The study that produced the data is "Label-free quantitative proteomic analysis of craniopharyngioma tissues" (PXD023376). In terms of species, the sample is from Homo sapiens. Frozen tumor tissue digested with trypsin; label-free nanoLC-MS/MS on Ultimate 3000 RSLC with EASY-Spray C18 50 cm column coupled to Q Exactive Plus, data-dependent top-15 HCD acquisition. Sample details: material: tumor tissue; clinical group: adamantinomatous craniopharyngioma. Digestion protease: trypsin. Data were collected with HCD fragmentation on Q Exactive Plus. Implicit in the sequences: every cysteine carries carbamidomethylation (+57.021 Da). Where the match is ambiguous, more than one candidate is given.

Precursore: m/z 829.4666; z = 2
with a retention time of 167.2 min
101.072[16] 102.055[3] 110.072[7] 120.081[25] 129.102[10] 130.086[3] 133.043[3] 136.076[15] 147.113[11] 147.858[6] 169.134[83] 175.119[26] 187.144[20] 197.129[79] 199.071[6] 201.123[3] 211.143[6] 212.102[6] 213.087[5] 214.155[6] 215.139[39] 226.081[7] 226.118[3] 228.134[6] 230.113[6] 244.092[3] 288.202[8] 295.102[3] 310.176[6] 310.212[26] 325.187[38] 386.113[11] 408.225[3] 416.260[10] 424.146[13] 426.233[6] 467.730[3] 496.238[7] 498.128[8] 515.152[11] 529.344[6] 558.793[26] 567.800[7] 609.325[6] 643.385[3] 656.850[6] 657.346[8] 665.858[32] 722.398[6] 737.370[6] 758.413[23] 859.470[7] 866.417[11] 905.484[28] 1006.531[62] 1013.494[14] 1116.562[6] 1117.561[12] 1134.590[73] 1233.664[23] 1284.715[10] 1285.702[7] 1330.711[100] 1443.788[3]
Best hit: ITIPVQTFS(+27.99)NLQIR
Estimated probability: 90%
Alternative assignments: none in contention
Mods: formylation on S9
Theoretical neutral mass: 1656.9199 Da
Precursor error: -0.8 ppm
Matched intensity: 71%
Backbone bonds with an ion: 12 of 13
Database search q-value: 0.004
Protein: Glial fibrillary acidic protein (GFAP, P14136)
Protein positions: 377-390
Peak labels:
| m/z | ion |
|---|---|
| 175.119 | y1 |
| 288.202 | y2 |
| 416.260 | y3 |
| 529.344 | y4 |
| 643.385 | y5 |
| 758.413 | y6 |
| 905.484 | y7 |
| 1006.531 | y8 |
| 1134.590 | y9 |
| 567.800 | y9^2+ |
| 1233.664 | y10 |
| 1330.711 | y11 |
| 665.858 | y11^2+ |
| 1443.788 | y12 |
| 722.398 | y12^2+ |
| 215.139 | b2 |
| 1117.561 | y9-17 |
| 558.793 | y9-18^2+ |
| 656.850 | y11-18^2+ |
| 657.346 | y11-17^2+ |
| 197.129 | b2-18 |
| 310.212 | b3-18 |
| 187.144 | a2 |
| 211.143 | internal IP |
| 212.102 | internal QT-18 |
| 228.134 | internal VQ |
| 230.113 | internal QT |
| 325.187 | internal PVQ |
| 426.233 | internal PVQT |
| 101.072 | Imm-Q |
| 120.081 | Imm-F |